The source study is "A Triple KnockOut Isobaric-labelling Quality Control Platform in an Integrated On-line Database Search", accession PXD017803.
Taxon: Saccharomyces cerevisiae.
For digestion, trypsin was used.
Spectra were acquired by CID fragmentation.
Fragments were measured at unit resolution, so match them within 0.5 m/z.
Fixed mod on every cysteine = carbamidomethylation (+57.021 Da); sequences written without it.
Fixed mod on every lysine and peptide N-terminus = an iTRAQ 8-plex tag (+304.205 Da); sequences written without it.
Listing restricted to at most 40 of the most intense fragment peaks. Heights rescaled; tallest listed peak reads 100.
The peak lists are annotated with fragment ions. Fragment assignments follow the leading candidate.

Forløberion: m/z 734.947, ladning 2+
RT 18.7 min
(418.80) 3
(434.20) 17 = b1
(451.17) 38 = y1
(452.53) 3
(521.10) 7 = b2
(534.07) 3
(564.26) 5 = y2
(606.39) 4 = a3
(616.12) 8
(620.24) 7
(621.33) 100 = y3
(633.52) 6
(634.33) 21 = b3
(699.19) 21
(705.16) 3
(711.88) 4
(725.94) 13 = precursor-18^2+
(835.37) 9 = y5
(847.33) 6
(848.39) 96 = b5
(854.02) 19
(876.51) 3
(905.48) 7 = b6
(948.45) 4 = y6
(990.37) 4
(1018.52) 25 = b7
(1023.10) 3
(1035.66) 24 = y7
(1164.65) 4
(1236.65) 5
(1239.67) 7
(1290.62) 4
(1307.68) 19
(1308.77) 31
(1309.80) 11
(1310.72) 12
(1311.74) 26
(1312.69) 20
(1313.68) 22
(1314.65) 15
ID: ESLVDGIK
How sure: 99%
Monoisotopic mass: 1467.8758 Da
Share of listed intensity explained: 58%
Cleavages seen: 6 of 7
Protein match: Adenosylhomocysteinase (SAH1, P39954)
Protein positions: 200-207